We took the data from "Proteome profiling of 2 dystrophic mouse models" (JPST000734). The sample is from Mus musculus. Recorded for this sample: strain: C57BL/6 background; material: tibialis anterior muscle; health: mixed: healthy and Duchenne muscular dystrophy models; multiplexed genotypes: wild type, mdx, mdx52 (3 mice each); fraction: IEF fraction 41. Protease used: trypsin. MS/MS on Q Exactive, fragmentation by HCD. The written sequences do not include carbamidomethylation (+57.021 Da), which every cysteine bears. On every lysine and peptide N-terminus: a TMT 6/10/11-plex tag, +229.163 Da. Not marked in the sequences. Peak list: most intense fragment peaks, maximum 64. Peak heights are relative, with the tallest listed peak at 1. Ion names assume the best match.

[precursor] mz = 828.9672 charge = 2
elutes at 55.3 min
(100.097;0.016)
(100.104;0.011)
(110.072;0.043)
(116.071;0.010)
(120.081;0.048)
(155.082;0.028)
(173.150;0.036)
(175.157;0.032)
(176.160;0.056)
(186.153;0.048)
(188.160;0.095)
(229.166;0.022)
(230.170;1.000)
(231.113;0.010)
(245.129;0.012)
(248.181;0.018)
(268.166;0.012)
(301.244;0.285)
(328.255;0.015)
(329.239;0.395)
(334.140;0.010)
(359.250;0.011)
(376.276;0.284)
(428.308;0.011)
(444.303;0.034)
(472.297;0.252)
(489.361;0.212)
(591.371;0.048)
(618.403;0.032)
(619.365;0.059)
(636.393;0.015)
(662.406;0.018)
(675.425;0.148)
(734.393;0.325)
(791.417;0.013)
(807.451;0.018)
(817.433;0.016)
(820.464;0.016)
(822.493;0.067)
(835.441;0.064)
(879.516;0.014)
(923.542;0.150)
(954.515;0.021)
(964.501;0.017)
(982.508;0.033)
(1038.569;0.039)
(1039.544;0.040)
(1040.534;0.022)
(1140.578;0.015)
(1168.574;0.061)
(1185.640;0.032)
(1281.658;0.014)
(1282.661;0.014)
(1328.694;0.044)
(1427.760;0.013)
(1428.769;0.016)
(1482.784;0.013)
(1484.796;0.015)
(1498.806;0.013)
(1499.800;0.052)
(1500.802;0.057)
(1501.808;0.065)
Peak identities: y1 = 376.276 | y2 = 489.361 | y3 = 618.403 | y4 = 675.425 | y5 = 822.493 | y6 = 923.542 | y7 = 1038.569 | y8 = 1185.640 | y9 = 1328.694 | b1 = 329.239 | b2 = 472.297 | b3 = 619.365 | b4 = 734.393 | b5 = 835.441 | b6 = 982.508 | b8 = 1168.574 | b9 = 1281.658 | y1-NH3 = 359.250 | b5-H2O = 817.433 | b6-H2O = 964.501 | a1 = 301.244 | a2 = 444.303 | a3 = 591.371 | a5 = 807.451 | a6 = 954.515 | a8 = 1140.578 | int FGE = 334.140 | immonium F = 120.081 | intact tag = 230.170 | b9 iso1 = 1282.661
Interpretation: VE[Methyl]FDTFGELK (90%)
Monoisotopic mass: 1655.9176 Da
Cleavages seen: 9 of 9
Source protein: Fumarate hydratase, mitochondrial (Fh, P97807)
Residues: 49-58
Protein's organism: Mus musculus